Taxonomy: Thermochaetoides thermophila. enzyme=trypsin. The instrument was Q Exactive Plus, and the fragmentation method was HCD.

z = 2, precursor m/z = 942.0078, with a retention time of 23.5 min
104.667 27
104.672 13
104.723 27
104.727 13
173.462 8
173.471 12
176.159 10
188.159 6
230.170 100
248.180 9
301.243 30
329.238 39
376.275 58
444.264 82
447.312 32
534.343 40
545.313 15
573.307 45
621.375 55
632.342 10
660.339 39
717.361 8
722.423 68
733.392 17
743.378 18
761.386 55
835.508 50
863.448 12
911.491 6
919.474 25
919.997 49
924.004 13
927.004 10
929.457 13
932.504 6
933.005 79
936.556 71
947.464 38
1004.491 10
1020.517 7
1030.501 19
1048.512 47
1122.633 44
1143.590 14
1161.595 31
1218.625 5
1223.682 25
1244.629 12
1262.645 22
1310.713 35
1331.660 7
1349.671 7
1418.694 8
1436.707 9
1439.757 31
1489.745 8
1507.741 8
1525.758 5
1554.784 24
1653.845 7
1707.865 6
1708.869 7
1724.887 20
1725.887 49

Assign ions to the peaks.
y1 (376.275); y2 (447.312); y3 (534.343); y4 (621.375); y5 (722.423); y6 (835.508); y7 (936.556); y8 (1122.633); y9 (1223.682); y10 (1310.713); y11 (1439.757); y12 (1554.784); b1 (329.238); b2 (444.264); b3 (573.307); b4 (660.339); b5 (761.386); b6 (947.464); b7 (1048.512); b8 (1161.595); b9 (1262.645); b10 (1349.671); b11 (1436.707); b12 (1507.741); b5-H2O (743.378); b6-H2O (929.457); b7-H2O (1030.501); b8-H2O (1143.590); b9-H2O (1244.629); b10-H2O (1331.660); b11-H2O (1418.694); b12-H2O (1489.745); a1 (301.243); a3 (545.313); a4 (632.342); a5 (733.392); a6 (919.474); a7 (1020.517); precursor-H2O²⁺ (933.005); intact tag (230.170)

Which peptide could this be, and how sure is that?
[TMT6plex]-VDESTWTLTSSAK[TMT6plex]
ID confidence: 99%